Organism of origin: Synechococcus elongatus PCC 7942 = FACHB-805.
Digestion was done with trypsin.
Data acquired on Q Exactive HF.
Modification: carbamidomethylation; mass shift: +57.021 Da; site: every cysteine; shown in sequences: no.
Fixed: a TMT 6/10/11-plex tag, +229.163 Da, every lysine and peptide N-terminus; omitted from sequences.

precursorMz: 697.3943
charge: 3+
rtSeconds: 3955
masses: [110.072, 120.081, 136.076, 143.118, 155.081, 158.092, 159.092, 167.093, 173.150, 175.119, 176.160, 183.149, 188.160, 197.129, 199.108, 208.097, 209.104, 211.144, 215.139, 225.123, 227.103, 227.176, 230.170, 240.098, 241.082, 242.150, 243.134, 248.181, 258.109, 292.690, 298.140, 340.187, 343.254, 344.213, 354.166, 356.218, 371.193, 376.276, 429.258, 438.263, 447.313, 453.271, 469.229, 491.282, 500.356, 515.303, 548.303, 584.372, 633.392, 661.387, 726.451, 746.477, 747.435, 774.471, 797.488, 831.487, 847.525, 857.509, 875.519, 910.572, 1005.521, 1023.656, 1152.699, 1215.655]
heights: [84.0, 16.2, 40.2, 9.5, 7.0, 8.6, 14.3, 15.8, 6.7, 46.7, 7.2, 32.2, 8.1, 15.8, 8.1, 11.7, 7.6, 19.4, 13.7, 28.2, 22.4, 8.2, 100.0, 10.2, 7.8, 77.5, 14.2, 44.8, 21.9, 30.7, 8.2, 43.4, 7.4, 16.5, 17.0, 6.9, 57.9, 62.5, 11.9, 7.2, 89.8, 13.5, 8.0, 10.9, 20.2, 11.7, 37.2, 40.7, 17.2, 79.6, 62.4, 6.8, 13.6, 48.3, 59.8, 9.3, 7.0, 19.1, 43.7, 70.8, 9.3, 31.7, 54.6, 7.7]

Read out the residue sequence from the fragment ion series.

Neutral precursor mass: 2089.161 Da, from m/z 697.3943 at charge 3+.

The y ions, taken from the C-terminus, build up from water plus a proton (19.018):
y1 376.276: +357.258 = K(+229.16)
y2 447.313: +71.037 = A
y3 584.372: +137.059 = H
y4 747.435: +163.063 = Y
y6 1005.521: +258.086 = a gap consistent with E + E
y8 1215.655: +210.134 = maybe L/I + P; order not shown
Beyond the last y ion, up to the whole peptide (MH+): 874.51 = an unread stretch

Stepping through the b ions from the N-terminus, beginning from a proton (1.007):
b1 344.213: +343.206 = N with the terminal +229.16
b2 491.282: +147.069 = F
b3 548.303: +57.021 = G
b4 661.387: +113.084 = L/I
b5 774.471: +113.084 = L/I
b6 875.519: +101.048 = T

The steps fix NFGLLT(210.134 Da)(258.086 Da)YHAK, where a mass stands for residues that they leave open. Leu and Ile weigh the same, so both are written L.

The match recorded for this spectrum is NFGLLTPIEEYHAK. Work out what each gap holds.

- PI: calculated 210.137, observed 210.134
- EE: calculated 258.085, observed 258.086
The peptide's calculated mass is 2089.161 Da.

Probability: 99%
Annotated peaks:
y1+	376.276
y2+	447.313
y3+	584.372
y3++	292.690
y4+	747.435
y6+	1005.521
y8+	1215.655
b1+	344.213
b2+	491.282
b3+	548.303
b4+	661.387
b5+	774.471
b6+	875.519
b6-H2O+	857.509
a4+	633.392
a5+	746.477
a6+	847.525
int. PIE	340.187
int. PIEE	469.229
imm(H)	110.072
imm(F)	120.081
imm(Y)	136.076
whole tag	230.170